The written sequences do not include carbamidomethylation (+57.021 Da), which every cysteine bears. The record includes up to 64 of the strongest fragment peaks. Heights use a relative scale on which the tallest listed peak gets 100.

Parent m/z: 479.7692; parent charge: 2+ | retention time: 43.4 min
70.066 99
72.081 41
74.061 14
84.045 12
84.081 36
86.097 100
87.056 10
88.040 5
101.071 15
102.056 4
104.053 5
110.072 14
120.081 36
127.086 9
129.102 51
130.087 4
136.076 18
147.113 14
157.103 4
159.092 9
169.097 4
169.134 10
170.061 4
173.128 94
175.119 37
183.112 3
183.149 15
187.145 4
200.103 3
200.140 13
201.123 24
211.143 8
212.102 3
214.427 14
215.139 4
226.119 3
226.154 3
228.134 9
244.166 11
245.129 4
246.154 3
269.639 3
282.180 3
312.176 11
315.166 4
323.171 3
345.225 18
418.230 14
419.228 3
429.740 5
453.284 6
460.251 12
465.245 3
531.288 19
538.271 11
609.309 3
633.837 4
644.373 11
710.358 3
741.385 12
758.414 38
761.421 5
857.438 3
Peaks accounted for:
175.119: y1 +R
246.154: y2 +A
345.225: y3 +V
460.251: y4 +D
531.288: y5 +A
644.373: y6 +L
758.414: y7 +N
201.123: b2 +TV
315.166: b3 +N
741.385: y7-NH3
183.112: b2-H2O
74.061: a1
173.128: a2
200.140: int. NL-CO
228.134: int. NL
72.081: V immonium
86.097: L/I immonium
87.056: N immonium
88.040: D immonium
Likeliest peptide: TVNLADVAR 99%
Modifications: none
Elemental formula: C40H71N13O14
Monoisotopic mass: 957.5243 Da
Mass error: -0.5 ppm
Matched intensity: 48%
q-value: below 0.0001
Organism: Dreissena polymorpha
Measured neutral mass: 957.524 Da
Order not fixed by the main ion series: T1-V2

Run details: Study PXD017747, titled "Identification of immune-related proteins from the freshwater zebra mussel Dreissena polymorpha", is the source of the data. Taxonomy: Dreissena polymorpha. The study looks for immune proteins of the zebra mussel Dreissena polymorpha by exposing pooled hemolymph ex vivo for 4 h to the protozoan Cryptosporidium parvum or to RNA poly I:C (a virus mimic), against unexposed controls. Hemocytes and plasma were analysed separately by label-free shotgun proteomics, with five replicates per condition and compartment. Digest: trypsin. The peptides were measured on Q Exactive HF.